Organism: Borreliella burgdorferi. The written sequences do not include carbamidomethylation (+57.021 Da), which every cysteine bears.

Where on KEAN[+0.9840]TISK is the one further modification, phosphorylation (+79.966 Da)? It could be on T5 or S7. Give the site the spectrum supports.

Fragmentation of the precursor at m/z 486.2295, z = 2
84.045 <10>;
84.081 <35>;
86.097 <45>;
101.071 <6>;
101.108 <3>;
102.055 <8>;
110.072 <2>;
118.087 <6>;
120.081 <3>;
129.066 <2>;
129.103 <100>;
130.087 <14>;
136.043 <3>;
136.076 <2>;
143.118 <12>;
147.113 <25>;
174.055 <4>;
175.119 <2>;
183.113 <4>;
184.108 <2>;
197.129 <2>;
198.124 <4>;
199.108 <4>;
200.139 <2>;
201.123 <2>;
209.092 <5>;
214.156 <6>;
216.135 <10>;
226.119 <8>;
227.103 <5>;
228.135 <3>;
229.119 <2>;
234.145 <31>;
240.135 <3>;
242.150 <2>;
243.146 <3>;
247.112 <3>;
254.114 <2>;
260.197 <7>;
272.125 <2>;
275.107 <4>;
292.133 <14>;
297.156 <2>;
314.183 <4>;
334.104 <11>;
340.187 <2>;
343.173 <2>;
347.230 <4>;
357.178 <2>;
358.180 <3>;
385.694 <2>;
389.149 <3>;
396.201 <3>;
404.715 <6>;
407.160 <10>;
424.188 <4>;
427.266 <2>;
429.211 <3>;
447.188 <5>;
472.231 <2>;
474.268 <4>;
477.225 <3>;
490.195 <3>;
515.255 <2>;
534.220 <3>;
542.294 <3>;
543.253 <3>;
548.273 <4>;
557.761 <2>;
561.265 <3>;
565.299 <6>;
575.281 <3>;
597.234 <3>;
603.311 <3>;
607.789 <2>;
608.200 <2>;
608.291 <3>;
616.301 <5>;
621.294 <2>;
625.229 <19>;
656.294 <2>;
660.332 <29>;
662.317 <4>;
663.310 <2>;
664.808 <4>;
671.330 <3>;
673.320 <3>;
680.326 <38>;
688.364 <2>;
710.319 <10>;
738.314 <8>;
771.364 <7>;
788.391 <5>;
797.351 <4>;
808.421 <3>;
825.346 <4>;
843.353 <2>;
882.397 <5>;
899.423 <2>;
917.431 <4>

The modification must be on T5, not on S7, to fit y2 at 234.145, b5 at 625.229 and b6 at 738.314. The peptide is KEAN[+0.9840]T[+79.9663]ISK; the site is T5.

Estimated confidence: fairly high, 95%
Fragment ions:
y1 +K 147.113
y2 +S 234.145
y3 +I 347.230
y7 843.353
b5 625.229
b6 +I 738.314
b7 +S 825.346
y1-18 129.103
y1-17 130.087
y2-18 216.135
b2-18 240.135
b5-17 608.200
a1 101.108
a5 597.234
a6 710.319
a7 797.351
precursor-18^2+ 477.225
E-18 immonium 84.045
K-17 immonium 84.081
L/I immonium 86.097
E immonium 102.055